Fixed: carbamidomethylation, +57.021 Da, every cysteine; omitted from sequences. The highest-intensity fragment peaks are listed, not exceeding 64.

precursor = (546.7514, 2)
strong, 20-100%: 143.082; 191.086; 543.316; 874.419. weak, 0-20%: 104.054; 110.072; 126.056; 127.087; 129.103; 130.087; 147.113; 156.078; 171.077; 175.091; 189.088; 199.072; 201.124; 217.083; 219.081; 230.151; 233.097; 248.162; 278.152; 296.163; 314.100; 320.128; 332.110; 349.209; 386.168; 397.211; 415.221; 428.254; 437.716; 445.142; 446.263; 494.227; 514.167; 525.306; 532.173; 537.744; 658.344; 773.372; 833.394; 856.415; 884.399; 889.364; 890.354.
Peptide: SMTDDPPTTK - very strong, 99%
Modified residues: none
Molecular formula: C44H73N11O19S
Monoisotopic mass: 1091.4805 Da
Precursor mass error: +7.1 ppm
Explained intensity: 76%
Precursor neutral mass: 1091.488 Da
Annotation: 147.113 y1; 248.162 y2; 349.209 y3; 446.263 y4; 543.316 y5; 658.344 y6; 773.372 y7; 874.419 y8; 437.716 y8^2; 219.081 b2; 320.128 b3; 129.103 y1-H2O; 130.087 y1-NH3; 230.151 y2-H2O; 428.254 y4-H2O; 525.306 y5-H2O; 856.415 y8-H2O; 494.227 y9-H2O^2; 532.173 b5-H2O; 191.086 a2; 537.744 precursor-H2O^2; 189.088 internal TD-CO; 199.072 internal TD-H2O; 217.083 internal TD; 233.097 internal MT; 278.152 internal PPT-H2O; 296.163 internal PPT; 314.100 internal TDD-H2O; 332.110 internal TDD; 397.211 internal PPTT; 104.054 immonium M

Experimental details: Species sampled: Homo sapiens. Fragmentation = HCD.